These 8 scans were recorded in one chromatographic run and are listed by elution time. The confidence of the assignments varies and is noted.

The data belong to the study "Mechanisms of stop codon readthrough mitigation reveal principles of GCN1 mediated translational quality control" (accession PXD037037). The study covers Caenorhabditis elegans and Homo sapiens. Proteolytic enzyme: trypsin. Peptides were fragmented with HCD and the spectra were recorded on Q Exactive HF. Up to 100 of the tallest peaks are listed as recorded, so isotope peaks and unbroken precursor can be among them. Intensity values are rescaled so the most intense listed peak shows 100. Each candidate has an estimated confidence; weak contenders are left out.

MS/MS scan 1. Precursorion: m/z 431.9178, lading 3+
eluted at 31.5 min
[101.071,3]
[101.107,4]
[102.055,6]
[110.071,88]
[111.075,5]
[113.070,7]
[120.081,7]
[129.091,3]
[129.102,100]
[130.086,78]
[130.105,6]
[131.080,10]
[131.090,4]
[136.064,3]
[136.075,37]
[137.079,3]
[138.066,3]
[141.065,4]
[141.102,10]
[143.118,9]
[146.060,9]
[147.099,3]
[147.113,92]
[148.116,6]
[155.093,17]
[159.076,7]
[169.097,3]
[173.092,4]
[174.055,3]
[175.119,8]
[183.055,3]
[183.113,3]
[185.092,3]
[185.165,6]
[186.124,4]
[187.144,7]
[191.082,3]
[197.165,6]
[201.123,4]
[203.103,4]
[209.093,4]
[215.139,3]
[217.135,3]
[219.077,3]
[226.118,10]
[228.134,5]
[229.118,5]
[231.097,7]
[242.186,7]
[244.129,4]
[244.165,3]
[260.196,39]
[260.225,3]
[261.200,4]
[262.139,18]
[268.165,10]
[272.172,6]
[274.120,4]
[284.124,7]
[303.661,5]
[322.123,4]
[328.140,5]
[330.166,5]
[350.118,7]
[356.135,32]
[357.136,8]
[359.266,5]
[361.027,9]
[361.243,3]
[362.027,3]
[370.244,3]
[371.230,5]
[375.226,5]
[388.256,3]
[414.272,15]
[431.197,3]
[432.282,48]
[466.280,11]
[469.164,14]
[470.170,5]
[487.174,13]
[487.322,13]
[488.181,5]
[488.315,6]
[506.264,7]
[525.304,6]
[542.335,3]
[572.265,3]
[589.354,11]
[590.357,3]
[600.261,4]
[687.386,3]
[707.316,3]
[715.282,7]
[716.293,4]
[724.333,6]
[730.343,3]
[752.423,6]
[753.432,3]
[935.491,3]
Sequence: KIDK[Carbamidomethyl]YTEVLK (confidence 45%) / K[Carbamidomethyl]IDKYTEVLK (confidence 25%)
Annotated peaks under the best match: a1 (101.107), imm. E (102.055), y1-H2O (129.102), y1-NH3 (130.086), y1-H2O isotope (130.105), y1-NH3 isotope (131.090), imm. Y (136.075), imm. Y isotope (137.079), y1 (147.113), y1 isotope (148.116), b2 (242.186), y2 (260.196), y2 isotope (261.200), int TEV (330.166), y3 (359.266), y4 (488.315), b4-NH3 (525.304), b4 (542.335), y5 (589.354), y5 isotope (590.357), b5-H2O (687.386), y6 (752.423), y6 isotope (753.432), b7 (935.491)

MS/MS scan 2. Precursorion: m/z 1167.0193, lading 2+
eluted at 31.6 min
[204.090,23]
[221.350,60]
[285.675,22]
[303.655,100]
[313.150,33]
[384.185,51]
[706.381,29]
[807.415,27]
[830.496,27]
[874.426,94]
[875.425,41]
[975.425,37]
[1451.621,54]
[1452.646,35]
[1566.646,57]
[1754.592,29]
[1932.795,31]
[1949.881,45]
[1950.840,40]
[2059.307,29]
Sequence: APNTPASGAN[Ammonia-loss]GDGSMSQTQSGSTVK (confidence 25%) / APNTPASGANGDGSMSQ[Ammonia-loss]TQSGSTVK (confidence 10%)
Annotated peaks under the best match: int PNT (313.150), b4 (384.185), y7 (706.381), y8 (807.415), y21(2+) (975.425), y15-H2O (1451.621), y15-NH3 (1452.646), y16 (1566.646), y21-NH3 (1932.795), y21 (1949.881)

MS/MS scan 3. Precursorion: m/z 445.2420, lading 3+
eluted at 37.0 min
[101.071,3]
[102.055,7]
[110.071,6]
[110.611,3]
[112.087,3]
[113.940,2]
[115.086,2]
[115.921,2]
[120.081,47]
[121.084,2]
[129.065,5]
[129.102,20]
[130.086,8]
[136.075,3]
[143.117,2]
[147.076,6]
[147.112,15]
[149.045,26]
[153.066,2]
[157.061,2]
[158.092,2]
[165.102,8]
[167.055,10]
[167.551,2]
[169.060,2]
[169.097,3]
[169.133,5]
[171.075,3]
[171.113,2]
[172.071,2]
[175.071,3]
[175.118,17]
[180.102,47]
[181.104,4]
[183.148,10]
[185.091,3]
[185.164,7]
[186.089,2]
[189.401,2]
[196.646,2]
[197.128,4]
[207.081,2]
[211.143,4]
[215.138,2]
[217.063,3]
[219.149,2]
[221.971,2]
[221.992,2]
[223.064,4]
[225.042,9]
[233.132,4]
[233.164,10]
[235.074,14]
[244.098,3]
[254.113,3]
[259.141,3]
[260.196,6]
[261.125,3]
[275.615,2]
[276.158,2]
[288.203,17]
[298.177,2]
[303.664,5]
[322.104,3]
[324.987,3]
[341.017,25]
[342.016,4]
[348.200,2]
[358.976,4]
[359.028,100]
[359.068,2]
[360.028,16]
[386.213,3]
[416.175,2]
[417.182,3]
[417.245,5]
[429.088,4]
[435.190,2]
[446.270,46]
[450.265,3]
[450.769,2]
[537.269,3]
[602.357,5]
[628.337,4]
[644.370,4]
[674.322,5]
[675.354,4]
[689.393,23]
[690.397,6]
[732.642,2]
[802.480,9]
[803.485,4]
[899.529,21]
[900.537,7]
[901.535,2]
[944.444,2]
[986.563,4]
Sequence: IM[Oxidation]SSPLSK[Carbamidomethyl]ELR (confidence 75%)
Annotated peaks: imm. E (102.055), imm. R-NH3 (112.087), y1-NH3 (158.092), y1 (175.118), b2-CH4SO (197.128), a2 (233.132), b2 (261.125), y2 (288.203), b4-H2O (417.182), y3 (417.245), b4 (435.190), y7(2+) (450.265), y7(2+) isotope (450.769), y4 (602.357), y5 (689.393), y5 isotope (690.397), y6 (802.480), y6 isotope (803.485), y7 (899.529), y7 isotope (900.537), y7 2nd isotope (901.535), y8 (986.563)

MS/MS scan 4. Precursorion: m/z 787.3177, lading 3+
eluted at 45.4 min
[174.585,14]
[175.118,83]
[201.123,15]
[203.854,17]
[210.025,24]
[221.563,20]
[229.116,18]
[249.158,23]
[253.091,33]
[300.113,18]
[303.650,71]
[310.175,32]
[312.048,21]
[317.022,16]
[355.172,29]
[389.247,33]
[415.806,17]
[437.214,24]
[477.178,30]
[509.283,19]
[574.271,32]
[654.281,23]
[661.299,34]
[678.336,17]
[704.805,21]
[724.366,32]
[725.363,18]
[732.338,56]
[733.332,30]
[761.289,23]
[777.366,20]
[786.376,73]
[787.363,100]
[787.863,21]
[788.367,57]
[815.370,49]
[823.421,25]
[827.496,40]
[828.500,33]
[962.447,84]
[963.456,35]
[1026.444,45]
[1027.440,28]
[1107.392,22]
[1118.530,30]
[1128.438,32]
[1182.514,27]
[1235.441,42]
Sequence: REC[Carbamidomethyl]P[Oxidation]SDEC[Carbamidomethyl]GAGVFM[Oxidation]ASHFDR (confidence 70%)
Annotated peaks: y1 (175.118), y3 (437.214), y4 (574.271), y5 (661.299), y6 (732.338), b6 (761.289), y8-CH4SO (962.447), y8-CH4SO isotope (963.456), y8 (1026.444), y8 isotope (1027.440), b9 (1107.392), y10-CH4SO (1118.530), y10 (1182.514), b11 (1235.441)

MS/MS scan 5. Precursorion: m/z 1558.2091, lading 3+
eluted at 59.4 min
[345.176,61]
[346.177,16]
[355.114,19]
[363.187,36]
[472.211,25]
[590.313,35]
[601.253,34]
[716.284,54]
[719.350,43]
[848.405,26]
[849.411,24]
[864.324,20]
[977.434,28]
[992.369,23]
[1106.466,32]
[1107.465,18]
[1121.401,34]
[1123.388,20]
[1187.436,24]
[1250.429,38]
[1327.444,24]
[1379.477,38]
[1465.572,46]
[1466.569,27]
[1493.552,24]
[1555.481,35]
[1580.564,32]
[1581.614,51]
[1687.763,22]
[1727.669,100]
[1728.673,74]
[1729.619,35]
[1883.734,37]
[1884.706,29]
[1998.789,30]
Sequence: GREEEDM[Oxidation]EEEENDDDDDDDDEEDGVFDDEDEEEENIESK with an M+3 precursor (confidence 80%) / GREEEDM[Oxidation]EEEEN[Deamidated]DDDDDDDDEEDGVFDDEDEEEENIESK with an M+2 precursor (confidence 10%)
Source protein: RNA-binding protein 28 (RBM28, Q9NW13); Position in protein: 222-260; Protein's organism: Homo sapiens
Annotated peaks under the best match: y3-H2O (345.176), y3-H2O isotope (346.177), y3 (363.187), b4 (472.211), y5 (590.313), b5 (601.253), b6 (716.284), y6 (719.350), y7 (848.405), y7 isotope (849.411), y14(2+) (864.324), y8 (977.434), b8 (992.369), y9 (1106.466), y9 isotope (1107.465), b9 (1121.401), b10 (1250.429), b11 (1379.477), y12 (1465.572), y12 isotope (1466.569), b12 (1493.552), y27-NH3(2+) (1580.564), y14 (1727.669), y14 isotope (1728.673), y16 (1883.734), y17 (1998.789)

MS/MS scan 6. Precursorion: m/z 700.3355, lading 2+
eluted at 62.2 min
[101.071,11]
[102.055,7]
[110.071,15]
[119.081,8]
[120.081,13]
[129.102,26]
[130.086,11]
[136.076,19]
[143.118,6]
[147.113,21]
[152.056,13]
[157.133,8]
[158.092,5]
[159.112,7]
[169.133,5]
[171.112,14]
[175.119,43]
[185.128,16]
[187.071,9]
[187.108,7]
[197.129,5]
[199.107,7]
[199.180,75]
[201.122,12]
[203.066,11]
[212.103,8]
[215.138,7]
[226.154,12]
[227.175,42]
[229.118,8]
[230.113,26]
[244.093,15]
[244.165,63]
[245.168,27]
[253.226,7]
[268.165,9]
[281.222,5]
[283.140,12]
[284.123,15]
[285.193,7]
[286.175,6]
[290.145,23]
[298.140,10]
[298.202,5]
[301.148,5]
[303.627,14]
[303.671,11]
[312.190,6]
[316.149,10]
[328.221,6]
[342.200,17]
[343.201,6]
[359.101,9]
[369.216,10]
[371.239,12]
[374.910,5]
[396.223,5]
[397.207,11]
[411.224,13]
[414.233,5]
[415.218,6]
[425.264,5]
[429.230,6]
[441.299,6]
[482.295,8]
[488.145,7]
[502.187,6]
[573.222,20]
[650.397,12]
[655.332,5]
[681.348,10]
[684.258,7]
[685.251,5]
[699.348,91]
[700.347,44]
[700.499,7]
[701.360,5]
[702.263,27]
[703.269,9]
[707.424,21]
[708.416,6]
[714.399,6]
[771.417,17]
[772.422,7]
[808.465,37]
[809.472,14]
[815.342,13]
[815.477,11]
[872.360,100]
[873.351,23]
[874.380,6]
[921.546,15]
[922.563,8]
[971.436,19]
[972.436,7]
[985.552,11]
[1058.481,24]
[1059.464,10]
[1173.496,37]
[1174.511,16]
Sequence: ILDSVGIEAD[Dehydrated]DDR (confidence 45%) / ILDSVGIEADD[Dehydrated]DR (confidence 45%)
Source protein: Large ribosomal subunit protein P2 (RPLP2, P05387); Position in protein: 26-38; Protein's organism: Homo sapiens
Annotated peaks under the best match: imm. E (102.055), y1-NH3 (158.092), y1 (175.119), a2 (199.180), b2 (227.175), y2 (290.145), int LDS-H2O (298.140), int LDS (316.149), b3 (342.200), b3 isotope (343.201), b4-H2O (411.224), int LDSV (415.218), b4 (429.230), y4 (502.187), y5 (573.222), y6-H2O (684.258), y6-NH3 (685.251), y6 (702.263), y6 isotope (703.269), y7 (815.342), y8 (872.360), y9 (971.436), y9 isotope (972.436), y10 (1058.481), y11 (1173.496)

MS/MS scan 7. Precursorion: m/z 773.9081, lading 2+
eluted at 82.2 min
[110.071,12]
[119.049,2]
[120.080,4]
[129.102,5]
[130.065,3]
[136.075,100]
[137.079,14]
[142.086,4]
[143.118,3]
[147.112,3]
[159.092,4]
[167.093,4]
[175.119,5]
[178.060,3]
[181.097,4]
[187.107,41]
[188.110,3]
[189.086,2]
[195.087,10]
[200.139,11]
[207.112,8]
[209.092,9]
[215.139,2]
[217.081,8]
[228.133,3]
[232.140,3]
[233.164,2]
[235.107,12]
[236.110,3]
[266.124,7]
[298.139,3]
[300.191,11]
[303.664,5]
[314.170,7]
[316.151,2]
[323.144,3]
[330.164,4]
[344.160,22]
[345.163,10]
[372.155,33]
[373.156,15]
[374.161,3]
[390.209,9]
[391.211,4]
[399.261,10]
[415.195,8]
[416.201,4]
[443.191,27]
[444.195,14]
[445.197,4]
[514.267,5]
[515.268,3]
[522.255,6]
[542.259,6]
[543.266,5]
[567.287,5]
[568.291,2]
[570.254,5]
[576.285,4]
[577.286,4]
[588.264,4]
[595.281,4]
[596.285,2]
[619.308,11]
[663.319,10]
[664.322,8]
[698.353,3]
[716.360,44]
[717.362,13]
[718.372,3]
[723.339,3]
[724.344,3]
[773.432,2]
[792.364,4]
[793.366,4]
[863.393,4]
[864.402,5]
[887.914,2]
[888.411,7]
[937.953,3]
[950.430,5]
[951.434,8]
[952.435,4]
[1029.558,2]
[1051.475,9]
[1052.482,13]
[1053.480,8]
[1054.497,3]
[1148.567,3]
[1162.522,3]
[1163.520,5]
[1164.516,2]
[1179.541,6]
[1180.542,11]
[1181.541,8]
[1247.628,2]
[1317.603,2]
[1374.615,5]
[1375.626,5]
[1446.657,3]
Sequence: LK[Carboxymethyl]VFDGIPPPYDK (confidence 65%)
Annotated peaks: imm. F (120.080), y1-H2O (129.102), imm. Y (136.075), imm. Y isotope (137.079), y1 (147.112), b2 (300.191), b3 (399.261), y4 (522.255), int PPPYD (570.254), y5 (619.308), y6-H2O (698.353), y6 (716.360), y6 isotope (717.362), y10 (1148.567), y11 (1247.628)

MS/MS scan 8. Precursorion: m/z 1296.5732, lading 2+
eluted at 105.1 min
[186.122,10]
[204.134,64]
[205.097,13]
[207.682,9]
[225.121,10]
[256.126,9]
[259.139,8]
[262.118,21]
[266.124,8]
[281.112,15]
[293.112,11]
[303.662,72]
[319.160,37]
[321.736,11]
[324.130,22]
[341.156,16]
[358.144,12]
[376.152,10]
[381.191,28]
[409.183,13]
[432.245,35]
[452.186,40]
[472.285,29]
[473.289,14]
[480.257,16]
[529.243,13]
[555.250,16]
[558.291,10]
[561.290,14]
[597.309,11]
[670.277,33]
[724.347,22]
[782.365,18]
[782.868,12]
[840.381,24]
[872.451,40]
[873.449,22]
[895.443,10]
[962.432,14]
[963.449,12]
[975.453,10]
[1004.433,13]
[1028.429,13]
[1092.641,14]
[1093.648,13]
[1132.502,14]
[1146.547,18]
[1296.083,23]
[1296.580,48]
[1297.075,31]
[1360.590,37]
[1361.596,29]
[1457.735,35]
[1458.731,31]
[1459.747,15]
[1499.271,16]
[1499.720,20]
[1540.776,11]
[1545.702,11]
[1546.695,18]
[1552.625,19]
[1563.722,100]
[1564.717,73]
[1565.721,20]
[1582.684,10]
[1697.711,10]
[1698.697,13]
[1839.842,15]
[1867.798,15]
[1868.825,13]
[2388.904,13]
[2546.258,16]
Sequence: GFGFVEFEDPRDADDAVYELDGK with an M+1 precursor (confidence 90%)
PTMs: none; Theoretical neutral mass: 2590.1500 Da; Explained intensity: 46%; Bonds covered: 11 of 22; Source protein: Serine/arginine-rich splicing factor 5 (SRSF5, Q13243); Position in protein: 38-60; Protein's organism: Homo sapiens; Stretches of unproven order: G1-F2, V5-D9, P10-D14, A16-V17, G22-K23
Annotated peaks: y2-H2O (186.122), y2 (204.134), b2 (205.097), b3 (262.118), y3 (319.160), a4 (381.191), b4 (409.183), y4 (432.245), int PRDAD (555.250), y5 (561.290), int PRDADD (670.277), y6 (724.347), y14(2+) (782.365), y14(2+) isotope (782.868), b9 (1028.429), prec(2+) (1296.083), prec(2+) isotope (1296.580), prec(2+) 2nd isotope (1297.075), y14-H2O (1545.702), y14-NH3 (1546.695), y14 (1563.722), y14 isotope (1564.717), y14 2nd isotope (1565.721), b14 (1582.684), b15 (1697.711), b17 (1867.798)